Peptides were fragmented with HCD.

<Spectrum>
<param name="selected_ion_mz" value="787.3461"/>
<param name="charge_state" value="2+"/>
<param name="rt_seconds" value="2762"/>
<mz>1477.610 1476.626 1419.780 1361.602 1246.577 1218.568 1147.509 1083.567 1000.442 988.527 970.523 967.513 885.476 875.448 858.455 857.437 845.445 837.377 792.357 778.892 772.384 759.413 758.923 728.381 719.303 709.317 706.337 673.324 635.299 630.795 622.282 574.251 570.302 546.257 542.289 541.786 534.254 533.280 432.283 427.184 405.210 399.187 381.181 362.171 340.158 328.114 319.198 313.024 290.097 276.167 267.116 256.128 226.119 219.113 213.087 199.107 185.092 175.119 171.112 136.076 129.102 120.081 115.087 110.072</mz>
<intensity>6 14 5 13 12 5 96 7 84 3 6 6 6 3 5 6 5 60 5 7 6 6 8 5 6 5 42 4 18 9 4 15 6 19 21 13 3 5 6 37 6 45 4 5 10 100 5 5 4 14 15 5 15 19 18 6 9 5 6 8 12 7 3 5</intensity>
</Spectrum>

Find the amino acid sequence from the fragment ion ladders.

From precursor m/z 787.3461 and charge 2+, the neutral mass comes to 1572.678 Da.

y ions: C-terminus first, starting mass water plus a proton (19.018):
y1 175.119: +156.101 = R
y2 276.167: +101.048 = T
y3 405.210: +129.043 = E
y4 534.254: +129.044 = E
y5 635.299: +101.045 = T
y6 706.337: +71.038 = A
y7 837.377: +131.040 = M
y8 1000.442: +163.065 = Y
y9 1147.509: +147.067 = F
y10 1246.577: +99.068 = V
y11 1361.602: +115.025 = D
y12 1476.626: +115.024 = D
From the end of the y ladder to the whole peptide (MH+): 97.06 = P

b series from the N-terminal end, starting value H+ (1.007):
b2 213.087: +212.080 = a gap that could be D + P
b3 328.114: +115.027 = D
b4 427.184: +99.070 = V
b5 574.251: +147.067 = F

Peptide: PDDVFYMATEETR | calculated mass: 1572.677 Da.

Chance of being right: 99%
Fragment annotation: {"y1+": 175.119, "y2+": 276.167, "y3+": 405.210, "y4+": 534.254, "y5+": 635.299, "y6+": 706.337, "y7+": 837.377, "y8+": 1000.442, "y9+": 1147.509, "y10+": 1246.577, "y11+": 1361.602, "y12+": 1476.626, "b2+": 213.087, "b3+": 328.114, "b4+": 427.184, "b5+": 574.251, "b6-H2O+": 719.303, "a2+": 185.092, "a4+": 399.187, "a5+": 546.257, "int DVF": 362.171, "imm(F)": 120.081, "imm(Y)": 136.076}